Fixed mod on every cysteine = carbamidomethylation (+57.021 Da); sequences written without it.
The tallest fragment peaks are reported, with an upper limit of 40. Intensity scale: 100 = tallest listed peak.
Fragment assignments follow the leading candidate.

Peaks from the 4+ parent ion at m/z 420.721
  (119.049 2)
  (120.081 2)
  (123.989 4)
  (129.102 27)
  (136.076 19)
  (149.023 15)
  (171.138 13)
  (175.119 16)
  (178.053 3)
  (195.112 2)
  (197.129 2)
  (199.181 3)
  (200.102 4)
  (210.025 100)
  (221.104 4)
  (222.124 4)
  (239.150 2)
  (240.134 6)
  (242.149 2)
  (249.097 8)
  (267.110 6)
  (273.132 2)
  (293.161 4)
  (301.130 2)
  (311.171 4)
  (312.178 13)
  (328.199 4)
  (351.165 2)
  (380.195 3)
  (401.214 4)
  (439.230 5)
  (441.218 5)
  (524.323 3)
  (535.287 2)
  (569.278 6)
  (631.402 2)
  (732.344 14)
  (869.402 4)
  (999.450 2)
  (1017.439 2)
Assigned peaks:
| m/z | ion |
|---|---|
| 175.119 | y1 |
| 312.178 | y2 |
| 441.218 | y3 |
| 569.278 | y4 |
| 732.344 | y5 |
| 869.402 | y6 |
| 328.199 | b3 |
| 239.150 | b2-H2O |
| 240.134 | b2-NH3 |
| 120.081 | b2-H2O^2 |
| 311.171 | b3-NH3 |
| 439.230 | b4-NH3 |
| 380.195 | int LEH |
| 136.076 | Imm-Y |
Rank 1: QKAQLLEHYQEHR
Conf.: 99%
Modifications: none | Calculated mass: 1678.8540 Da | Share of listed intensity explained: 31% | Cleavages seen: 7 of 12 | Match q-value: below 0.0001 | Protein: 2-oxoisovalerate dehydrogenase subunit alpha (LtaPh_2116300, A0A640KG17) | Taxon: Leishmania tarentolae | Precursor neutral mass: 1678.855 Da | Order not fixed by the main ion series: Q1-A3, Q4-E7

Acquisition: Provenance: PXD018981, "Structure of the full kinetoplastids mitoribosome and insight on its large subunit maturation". The study covers Leishmania tarentolae and Trypanosoma cruzi cruzi. Cryo-EM study of mitoribosomes purified from the kinetoplastid parasites Leishmania tarentolae and Trypanosoma cruzi. Proteomics of the purified mitoribosome samples identifies their protein composition. The two species are analysed separately, without a treatment comparison. Protein cleavage by trypsin. Instrument: Q Exactive; fragmentation: HCD.